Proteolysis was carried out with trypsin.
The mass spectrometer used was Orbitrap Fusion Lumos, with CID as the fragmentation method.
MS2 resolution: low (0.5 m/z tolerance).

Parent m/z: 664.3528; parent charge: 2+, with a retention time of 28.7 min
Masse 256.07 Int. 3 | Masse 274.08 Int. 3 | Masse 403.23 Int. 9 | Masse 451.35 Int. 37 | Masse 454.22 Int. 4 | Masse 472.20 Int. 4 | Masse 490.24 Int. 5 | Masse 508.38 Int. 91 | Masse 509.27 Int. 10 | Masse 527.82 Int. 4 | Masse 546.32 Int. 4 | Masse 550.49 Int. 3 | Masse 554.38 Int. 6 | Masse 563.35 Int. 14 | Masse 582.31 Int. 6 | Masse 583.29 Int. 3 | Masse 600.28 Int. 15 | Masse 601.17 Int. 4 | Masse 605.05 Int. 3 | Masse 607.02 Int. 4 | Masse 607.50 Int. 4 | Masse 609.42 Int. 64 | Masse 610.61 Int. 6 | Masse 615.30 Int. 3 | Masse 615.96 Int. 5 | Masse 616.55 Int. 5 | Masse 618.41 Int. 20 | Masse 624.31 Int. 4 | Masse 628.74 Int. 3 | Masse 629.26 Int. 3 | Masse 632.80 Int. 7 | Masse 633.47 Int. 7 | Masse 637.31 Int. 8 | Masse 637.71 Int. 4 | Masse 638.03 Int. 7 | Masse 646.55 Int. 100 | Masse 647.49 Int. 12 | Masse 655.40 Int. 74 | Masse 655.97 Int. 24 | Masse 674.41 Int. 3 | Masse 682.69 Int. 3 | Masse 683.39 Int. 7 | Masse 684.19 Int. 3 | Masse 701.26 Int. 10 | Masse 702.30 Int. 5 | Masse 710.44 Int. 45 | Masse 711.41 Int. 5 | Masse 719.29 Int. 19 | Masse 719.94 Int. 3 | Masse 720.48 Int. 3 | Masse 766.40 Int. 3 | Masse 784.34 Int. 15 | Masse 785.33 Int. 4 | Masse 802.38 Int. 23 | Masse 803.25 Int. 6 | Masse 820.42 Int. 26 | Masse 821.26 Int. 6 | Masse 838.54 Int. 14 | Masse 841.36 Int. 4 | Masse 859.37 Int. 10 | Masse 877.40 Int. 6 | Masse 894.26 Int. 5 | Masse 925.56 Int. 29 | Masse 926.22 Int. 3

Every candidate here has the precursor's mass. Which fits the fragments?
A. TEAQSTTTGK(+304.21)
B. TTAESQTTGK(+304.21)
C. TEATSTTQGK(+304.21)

The answer is B. How many b and y ions does each candidate match? 8 for A, 15 for B and 8 for C.

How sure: 99%
Fragment annotation:
- 256.07: b3-H2O
- 274.08: b3
- 403.23: b4
- 451.35: y1
- 472.20: b5-H2O
- 490.24: b5
- 508.38: y2
- 509.27: y2 isotope
- 563.35: y8++
- 600.28: b6-H2O
- 601.17: b6-H2O isotope
- 609.42: y3
- 610.61: y3 isotope
- 618.41: b6
- 655.40: precursor-H2O++
- 701.26: b7-H2O
- 710.44: y4
- 711.41: y4 isotope
- 719.29: b7
- 802.38: b8-H2O
- 803.25: b8-H2O isotope
- 820.42: b8
- 821.26: b8 isotope
- 838.54: y5
- 859.37: b9-H2O
- 877.40: b9
- 925.56: y6